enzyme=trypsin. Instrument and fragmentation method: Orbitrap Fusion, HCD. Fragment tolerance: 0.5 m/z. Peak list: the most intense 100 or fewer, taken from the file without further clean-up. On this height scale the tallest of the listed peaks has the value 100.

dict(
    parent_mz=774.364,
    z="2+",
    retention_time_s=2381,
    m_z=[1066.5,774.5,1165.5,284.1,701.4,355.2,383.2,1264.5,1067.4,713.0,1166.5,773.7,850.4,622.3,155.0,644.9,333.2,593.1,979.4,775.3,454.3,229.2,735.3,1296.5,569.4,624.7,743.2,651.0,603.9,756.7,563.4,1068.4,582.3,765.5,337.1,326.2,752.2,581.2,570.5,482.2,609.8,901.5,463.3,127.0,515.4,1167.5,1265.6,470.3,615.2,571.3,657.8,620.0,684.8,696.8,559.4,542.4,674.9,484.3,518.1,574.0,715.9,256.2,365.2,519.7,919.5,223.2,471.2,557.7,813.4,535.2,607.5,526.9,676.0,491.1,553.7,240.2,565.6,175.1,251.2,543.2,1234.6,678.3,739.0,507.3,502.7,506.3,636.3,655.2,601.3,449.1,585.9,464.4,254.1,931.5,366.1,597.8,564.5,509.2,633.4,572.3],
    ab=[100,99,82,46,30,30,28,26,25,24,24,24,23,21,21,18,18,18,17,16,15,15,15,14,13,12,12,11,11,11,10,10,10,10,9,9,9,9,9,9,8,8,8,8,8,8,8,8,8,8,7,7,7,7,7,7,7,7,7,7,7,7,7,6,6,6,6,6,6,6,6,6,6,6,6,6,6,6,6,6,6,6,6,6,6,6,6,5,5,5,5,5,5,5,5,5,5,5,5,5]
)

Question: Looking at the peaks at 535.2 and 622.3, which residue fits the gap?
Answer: The difference is 87.1, which corresponds to serine (S), residue mass 87.0.

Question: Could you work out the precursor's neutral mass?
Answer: 1546.713 Da, calculated as (m/z − 1.00728) × 2.

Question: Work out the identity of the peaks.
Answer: 175.1 is y1, 333.2 is y3, 535.2 is y5, 622.3 is y6, 735.3 is y7, 850.4 is y8, 979.4 is y9, 1066.5 is y10, 1165.5 is y11, 1264.5 is y12, 155.0 is b2, 284.1 is b3, 383.2 is b4, 482.2 is b5, 569.4 is b6, 813.4 is b8, 518.1 is y5-17, 365.2 is b4-18, 127.0 is a2, 256.2 is a3, 355.2 is a4, 454.3 is a5, 765.5 is precursor-18^2, 1067.4 is y10 M+1, 1166.5 is y11 M+1, 1265.6 is y12 M+1

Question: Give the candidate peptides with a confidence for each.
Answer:
#1 GPEVVSEDISSDGTR (confidence 0.99)

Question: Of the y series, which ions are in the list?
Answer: y1, y3, y5, y6, y7, y8, y9, y10, y11 and y12.

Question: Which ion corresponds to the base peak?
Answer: Peak m/z 1066.5 -> y10: the last 10 residues (SEDISSDGTR), charge 1+.